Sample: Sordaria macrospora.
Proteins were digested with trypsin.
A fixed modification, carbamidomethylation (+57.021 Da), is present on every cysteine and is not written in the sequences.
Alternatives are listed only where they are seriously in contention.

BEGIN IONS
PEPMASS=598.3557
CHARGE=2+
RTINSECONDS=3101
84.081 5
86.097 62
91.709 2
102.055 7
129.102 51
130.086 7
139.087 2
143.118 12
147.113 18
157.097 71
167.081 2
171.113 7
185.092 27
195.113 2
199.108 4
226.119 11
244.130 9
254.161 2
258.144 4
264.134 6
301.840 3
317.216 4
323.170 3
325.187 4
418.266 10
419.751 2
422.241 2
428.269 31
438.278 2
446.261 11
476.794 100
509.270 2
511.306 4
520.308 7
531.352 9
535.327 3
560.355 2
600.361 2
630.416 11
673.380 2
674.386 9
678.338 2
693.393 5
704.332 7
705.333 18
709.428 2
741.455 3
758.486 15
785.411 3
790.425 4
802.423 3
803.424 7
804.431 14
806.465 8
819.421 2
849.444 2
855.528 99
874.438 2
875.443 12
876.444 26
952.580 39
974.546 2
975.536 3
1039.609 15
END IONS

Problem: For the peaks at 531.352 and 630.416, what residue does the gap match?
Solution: A gap of 99.064 fits valine (V), residue mass 99.068.

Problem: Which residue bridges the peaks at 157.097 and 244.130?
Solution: The spacing comes out at 87.033. That corresponds to serine (S), residue mass 87.032.

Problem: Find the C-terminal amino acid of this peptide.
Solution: Residue: lysine (K).

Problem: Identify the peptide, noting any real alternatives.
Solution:
  GVSPPQVLTGLK (confident)

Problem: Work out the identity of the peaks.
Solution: {"84.081": "imm(K-NH3)", "86.097": "imm(L/I)", "129.102": "a2", "130.086": "y1-NH3", "139.087": "b2-H2O", "143.118": "internal-GL-CO", "147.113": "y1", "157.097": "b2", "167.081": "internal-SP-H2O", "171.113": "internal-GL", "185.092": "internal-SP", "195.113": "internal-PP", "226.119": "b3-H2O", "244.130": "b3", "317.216": "y3", "323.170": "b4-H2O", "325.187": "internal-PQV", "418.266": "y4", "419.751": "y8-NH3 2+", "422.241": "internal-PPQV", "428.269": "y8 2+", "476.794": "y9 2+", "511.306": "y10-H2O 2+", "520.308": "y10 2+", "531.352": "y5", "535.327": "internal-PPQVL", "630.416": "y6", "741.455": "y7-NH3", "758.486": "y7", "855.528": "y8", "952.580": "y9", "1039.609": "y10"}

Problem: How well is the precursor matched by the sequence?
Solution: Using the theoretical m/z of 598.3559, one obtains an error of -0.3 ppm.